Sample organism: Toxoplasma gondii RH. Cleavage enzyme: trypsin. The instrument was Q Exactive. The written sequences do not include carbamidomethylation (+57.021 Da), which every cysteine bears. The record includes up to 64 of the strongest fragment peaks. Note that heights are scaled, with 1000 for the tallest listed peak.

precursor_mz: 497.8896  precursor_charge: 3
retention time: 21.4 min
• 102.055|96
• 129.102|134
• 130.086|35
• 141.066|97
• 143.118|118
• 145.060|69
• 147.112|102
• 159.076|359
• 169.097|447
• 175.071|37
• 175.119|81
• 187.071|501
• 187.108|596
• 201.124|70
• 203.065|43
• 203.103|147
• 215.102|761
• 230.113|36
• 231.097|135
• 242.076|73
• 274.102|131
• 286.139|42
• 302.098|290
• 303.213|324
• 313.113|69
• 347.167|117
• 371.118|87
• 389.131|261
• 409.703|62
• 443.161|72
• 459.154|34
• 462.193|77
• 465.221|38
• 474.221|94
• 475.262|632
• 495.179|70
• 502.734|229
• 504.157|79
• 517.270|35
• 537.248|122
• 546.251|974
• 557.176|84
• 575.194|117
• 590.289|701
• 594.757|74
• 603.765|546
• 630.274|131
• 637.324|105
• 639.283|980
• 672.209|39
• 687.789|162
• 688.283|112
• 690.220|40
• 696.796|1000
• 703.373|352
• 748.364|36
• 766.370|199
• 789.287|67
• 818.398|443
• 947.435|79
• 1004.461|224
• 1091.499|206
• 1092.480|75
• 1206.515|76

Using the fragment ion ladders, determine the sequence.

Neutral mass 1490.647 Da (precursor m/z 497.8896, 3+).

y series, read from the C-terminus, starting from water plus a proton (19.018):
y1 147.112: +128.094 = K
y2 303.213: +156.101 = R
y4 475.262: +172.049 = a gap (could be D + G, in either order)
y5 590.289: +115.027 = D
y6 703.373: +113.084 = L/I
y7 818.398: +115.025 = D
y8 947.435: +129.037 = E
y9 1004.461: +57.026 = G
y10 1091.499: +87.038 = S
y11 1206.515: +115.016 = D
Last y ion to whole peptide (MH+): 285.14 = a gap (could be E + R, or V + W, in either order)

b ladder, read from the N-terminal end, beginning with a proton (1.007):
b2 215.102: +214.095 = a gap (could be D + V, in either order)
b3 286.139: +71.037 = A
b(n) 789.287: +503.148 = a gap, not read here

Partial sequence: [214.095]ADSGEDLD[172.049]RK. Leu and Ile weigh the same, so both are written L.

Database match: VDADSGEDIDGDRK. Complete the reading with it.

214.095 = VD (calculated 214.095)
172.049 = GD (calculated 172.048)
Peptide mass: 1490.648 Da (calculated).

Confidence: 0.99
Matched peaks: 147.112 -> y1 | 303.213 -> y2 | 475.262 -> y4 | 590.289 -> y5 | 703.373 -> y6 | 818.398 -> y7 | 409.703 -> y7^2+ | 947.435 -> y8 | 474.221 -> y8^2+ | 1004.461 -> y9 | 502.734 -> y9^2+ | 1091.499 -> y10 | 546.251 -> y10^2+ | 1206.515 -> y11 | 603.765 -> y11^2+ | 639.283 -> y12^2+ | 696.796 -> y13^2+ | 215.102 -> b2 | 286.139 -> b3 | 789.287 -> b8 | 129.102 -> y1-18 | 130.086 -> y1-17 | 465.221 -> y8-18^2+ | 537.248 -> y10-18^2+ | 594.757 -> y11-18^2+ | 630.274 -> y12-18^2+ | 687.789 -> y13-18^2+ | 688.283 -> y13-17^2+ | 187.108 -> a2 | 145.060 -> SG internal | 159.076 -> DA-28 internal | 175.071 -> DS-28 internal | 187.071 -> DA internal | 203.065 -> DS internal | 274.102 -> ADS internal | 302.098 -> DAD internal | 389.131 -> DADS internal | 102.055 -> E immonium